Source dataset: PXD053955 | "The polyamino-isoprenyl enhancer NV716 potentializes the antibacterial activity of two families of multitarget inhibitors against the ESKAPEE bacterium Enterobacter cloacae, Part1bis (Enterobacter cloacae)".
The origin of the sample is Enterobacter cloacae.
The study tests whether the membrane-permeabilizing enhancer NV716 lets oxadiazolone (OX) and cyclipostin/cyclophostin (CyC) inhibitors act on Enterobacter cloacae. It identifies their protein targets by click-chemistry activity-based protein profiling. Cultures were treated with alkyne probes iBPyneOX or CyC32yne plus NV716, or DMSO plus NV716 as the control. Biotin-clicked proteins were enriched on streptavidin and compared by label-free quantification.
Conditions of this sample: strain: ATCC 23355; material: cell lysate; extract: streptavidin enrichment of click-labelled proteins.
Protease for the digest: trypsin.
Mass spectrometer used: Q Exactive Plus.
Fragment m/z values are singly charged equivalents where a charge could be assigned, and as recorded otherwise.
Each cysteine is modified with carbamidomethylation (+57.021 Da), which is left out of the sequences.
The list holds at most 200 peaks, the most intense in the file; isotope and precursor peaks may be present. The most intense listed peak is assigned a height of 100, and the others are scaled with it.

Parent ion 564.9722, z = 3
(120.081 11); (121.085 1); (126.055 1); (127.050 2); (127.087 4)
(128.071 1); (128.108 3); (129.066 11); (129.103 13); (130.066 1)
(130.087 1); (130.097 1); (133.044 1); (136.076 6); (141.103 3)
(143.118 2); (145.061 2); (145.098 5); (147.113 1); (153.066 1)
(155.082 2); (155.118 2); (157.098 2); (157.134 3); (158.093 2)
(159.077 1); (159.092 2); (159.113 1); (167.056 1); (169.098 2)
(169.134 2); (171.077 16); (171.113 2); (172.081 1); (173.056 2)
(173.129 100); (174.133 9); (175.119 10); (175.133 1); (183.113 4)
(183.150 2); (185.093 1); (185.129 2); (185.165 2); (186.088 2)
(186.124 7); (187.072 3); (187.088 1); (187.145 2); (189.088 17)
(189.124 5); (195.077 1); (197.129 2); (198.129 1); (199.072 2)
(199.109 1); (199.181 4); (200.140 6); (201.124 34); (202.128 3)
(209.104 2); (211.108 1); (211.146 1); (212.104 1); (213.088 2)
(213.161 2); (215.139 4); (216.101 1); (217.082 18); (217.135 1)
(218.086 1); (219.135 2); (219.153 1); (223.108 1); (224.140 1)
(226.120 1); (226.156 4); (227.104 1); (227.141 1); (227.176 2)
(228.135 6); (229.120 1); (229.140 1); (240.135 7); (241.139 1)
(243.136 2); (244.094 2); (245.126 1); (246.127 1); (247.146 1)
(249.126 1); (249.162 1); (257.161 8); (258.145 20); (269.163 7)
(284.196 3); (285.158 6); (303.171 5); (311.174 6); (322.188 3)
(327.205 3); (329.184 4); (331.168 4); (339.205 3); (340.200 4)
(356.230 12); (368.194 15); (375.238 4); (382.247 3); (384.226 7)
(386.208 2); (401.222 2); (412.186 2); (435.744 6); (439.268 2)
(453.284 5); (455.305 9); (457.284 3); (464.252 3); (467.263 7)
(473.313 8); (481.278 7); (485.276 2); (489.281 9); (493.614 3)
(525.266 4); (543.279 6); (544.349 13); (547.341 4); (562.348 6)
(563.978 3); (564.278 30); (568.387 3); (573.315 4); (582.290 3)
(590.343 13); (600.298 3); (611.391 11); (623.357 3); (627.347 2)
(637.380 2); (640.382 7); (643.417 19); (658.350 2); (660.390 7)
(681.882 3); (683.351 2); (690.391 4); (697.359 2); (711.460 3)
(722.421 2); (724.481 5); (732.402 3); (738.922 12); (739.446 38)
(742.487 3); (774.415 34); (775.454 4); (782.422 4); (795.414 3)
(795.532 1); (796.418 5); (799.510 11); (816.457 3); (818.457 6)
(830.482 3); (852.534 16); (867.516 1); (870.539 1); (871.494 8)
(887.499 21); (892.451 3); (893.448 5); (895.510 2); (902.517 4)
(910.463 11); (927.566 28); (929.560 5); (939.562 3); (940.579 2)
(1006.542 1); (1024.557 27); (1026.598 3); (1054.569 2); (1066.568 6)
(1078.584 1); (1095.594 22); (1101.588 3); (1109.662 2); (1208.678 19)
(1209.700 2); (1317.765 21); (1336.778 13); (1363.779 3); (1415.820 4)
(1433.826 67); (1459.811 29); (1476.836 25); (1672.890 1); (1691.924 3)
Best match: TDPK(+43.01)IAHLDGLNLSR - 90%
Molecular formula: C72H121N23O24 | Monoisotopic mass: 1691.8955 Da | Bond coverage: 10 of 14 | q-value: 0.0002 | Neutral mass: 1691.895 Da
Peak identities: 175.119 -> y1; 375.238 -> y3; 489.281 -> y4; 774.415 -> y7; 887.499 -> y8; 1024.557 -> y9; 1095.594 -> y10; 1208.678 -> y11; 690.391 -> y12(2+); 1476.836 -> y13; 738.922 -> y13(2+); 217.082 -> b2; 158.093 -> y1-NH3; 245.126 -> y2-NH3; 435.744 -> y8-NH3(2+); 1006.542 -> y9-H2O; 681.882 -> y12-NH3(2+); 1459.811 -> y13-NH3; 199.072 -> b2-H2O; 189.088 -> a2; 285.158 -> int(GLN); 322.188 -> int(IAH); 356.230 -> int(K(+43.01)IA); 382.247 -> int(PK(+43.01)I); 453.284 -> int(PK(+43.01)IA); 590.343 -> int(PK(+43.01)IAH); 218.086 -> b2 isotope